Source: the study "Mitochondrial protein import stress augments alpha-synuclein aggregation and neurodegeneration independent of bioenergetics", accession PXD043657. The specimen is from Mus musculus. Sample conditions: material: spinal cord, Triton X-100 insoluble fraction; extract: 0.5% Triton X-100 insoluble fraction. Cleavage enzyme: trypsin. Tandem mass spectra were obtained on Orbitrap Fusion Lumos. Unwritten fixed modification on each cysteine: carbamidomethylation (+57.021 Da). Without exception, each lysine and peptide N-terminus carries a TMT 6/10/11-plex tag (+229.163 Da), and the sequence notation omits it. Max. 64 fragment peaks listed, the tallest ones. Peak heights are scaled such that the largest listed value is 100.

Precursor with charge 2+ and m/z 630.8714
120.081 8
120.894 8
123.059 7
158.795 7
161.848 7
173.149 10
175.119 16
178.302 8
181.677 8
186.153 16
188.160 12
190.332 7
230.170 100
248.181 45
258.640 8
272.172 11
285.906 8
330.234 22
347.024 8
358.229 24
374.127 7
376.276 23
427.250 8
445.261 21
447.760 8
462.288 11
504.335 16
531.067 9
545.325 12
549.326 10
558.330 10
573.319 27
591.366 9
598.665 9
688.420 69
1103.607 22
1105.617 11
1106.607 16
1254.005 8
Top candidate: QSQPSQK, 99%
Elemental formula: C48[13C]8H95N13[15N]2O17
Mass error: +3.4 ppm
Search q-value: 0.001
Observed mass: 1259.728 Da
Order taken from the database: none
Interpreted peaks: 230.17 is intact tag | 330.23 is a1 | 358.23 is b1 | 376.28 is y1 | 427.25 is b2-H2O | 445.26 is b2 | 504.34 is y2 | 545.33 is a3 | 573.32 is b3 | 591.37 is y3 | 688.42 is y4